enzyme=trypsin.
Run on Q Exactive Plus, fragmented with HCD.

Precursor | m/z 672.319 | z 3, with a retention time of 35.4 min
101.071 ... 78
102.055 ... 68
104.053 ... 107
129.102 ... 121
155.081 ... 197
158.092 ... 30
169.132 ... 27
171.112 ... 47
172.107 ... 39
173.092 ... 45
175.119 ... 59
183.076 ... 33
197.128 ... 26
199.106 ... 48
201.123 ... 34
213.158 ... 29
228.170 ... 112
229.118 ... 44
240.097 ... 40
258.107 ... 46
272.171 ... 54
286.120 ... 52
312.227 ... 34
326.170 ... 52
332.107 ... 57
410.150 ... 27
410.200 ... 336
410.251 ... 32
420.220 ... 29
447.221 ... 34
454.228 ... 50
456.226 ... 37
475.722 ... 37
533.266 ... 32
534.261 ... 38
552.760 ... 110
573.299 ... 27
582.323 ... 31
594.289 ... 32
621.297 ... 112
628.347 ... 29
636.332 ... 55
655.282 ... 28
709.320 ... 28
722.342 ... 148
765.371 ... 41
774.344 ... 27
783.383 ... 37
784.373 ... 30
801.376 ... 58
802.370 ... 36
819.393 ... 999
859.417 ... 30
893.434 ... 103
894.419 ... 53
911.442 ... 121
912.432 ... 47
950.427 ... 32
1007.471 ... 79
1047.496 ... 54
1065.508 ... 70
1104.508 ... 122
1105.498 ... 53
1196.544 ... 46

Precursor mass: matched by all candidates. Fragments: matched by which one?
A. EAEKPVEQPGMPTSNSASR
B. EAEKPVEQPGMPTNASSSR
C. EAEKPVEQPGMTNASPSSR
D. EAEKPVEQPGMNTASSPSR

(A)

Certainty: 99%
Identified fragments: 101.071 imm. Q, 102.055 a1, 104.053 imm. M, 155.081 int(PG), 158.092 y1-17, 169.132 int(PV-28), 171.112 int(PT-28), 173.092 a2, 175.119 y1, 183.076 b2-18, 197.128 int(PV), 199.106 int(PT), 201.123 int(VE-28), 229.118 int(VE), 240.097 int(EQ-18), 258.107 int(EQ), 286.120 int(PGM), 326.170 int(PVE), 410.200 y8(2+), 420.220 y4, 447.221 b8-18(2+), 454.228 int(PVEQ), 456.226 b8(2+), 475.722 y9(2+), 533.266 b10(2+), 534.261 y5, 552.760 y11(2+), 621.297 y6, 636.332 b6-18, 722.342 y7, 765.371 b7-18, 783.383 b7, 801.376 y8-18, 802.370 y8-17, 819.393 y8, 893.434 b8-18, 894.419 b8-17, 911.442 b8, 950.427 y9, 1007.471 y10, 1047.496 b10-18, 1065.508 b10, 1104.508 y11, 1196.544 b11